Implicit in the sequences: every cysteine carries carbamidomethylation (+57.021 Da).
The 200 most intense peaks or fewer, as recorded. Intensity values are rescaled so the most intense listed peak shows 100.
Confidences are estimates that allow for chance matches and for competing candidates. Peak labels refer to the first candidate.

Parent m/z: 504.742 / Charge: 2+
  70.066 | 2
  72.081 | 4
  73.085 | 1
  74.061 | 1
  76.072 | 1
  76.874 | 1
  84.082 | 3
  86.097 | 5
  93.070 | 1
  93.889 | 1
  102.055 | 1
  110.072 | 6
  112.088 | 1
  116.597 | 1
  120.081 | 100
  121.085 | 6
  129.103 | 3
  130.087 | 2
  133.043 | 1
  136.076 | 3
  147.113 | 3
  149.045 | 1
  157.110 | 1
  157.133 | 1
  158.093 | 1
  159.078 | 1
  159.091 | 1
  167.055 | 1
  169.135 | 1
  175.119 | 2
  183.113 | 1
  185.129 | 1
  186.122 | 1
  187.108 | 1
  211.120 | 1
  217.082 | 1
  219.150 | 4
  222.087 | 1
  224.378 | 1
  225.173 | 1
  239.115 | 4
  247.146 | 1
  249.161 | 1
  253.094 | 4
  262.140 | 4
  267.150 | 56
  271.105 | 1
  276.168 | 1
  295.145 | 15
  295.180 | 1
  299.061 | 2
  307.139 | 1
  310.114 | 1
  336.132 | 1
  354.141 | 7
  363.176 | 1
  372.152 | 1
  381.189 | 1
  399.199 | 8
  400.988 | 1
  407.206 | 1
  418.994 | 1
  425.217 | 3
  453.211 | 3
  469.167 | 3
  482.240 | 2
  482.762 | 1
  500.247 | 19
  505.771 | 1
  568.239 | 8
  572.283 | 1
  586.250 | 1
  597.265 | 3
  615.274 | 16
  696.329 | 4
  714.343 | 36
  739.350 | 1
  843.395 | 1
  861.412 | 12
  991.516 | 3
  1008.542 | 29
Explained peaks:
72.081 → Imm-V
73.085 → Imm-V iso1
74.061 → Imm-T
84.082 → Imm-K-NH3
110.072 → Imm-H
120.081 → Imm-F
121.085 → Imm-F iso1
129.103 → y1-H2O
130.087 → y1-NH3
147.113 → y1
211.120 → TH-CO internal
217.082 → DT internal
219.150 → FV-CO internal
239.115 → TH internal
247.146 → FV internal
253.094 → HD internal
262.140 → y2
267.150 → a2
295.145 → b2
336.132 → DTH-H2O internal
354.141 → DTH internal
381.189 → y3-H2O
399.199 → y3
453.211 → VDTH internal
469.167 → DTHD internal
482.240 → y4-H2O
500.247 → y4
597.265 → y5-H2O
615.274 → y5
696.329 → y6-H2O
714.343 → y6
843.395 → y7-H2O
861.412 → y7
Putative peptide: FFVDTHDK (very strong, 99%)
Calculated monoisotopic mass: 1007.4712 Da | Explained intensity: 81% | Cleavages seen: 7 of 7 | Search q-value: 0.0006 | Neutral mass: 1007.469 Da | Residues whose order the peaks leave open: none

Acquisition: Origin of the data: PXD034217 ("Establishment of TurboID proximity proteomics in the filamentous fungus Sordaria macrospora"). Derived from Sordaria macrospora. Digestion was done with trypsin. What were the spectra measured on? Q Exactive HF. These are deconvoluted peaks, so an ion of higher charge, the precursor included, can appear at its 1+ m/z.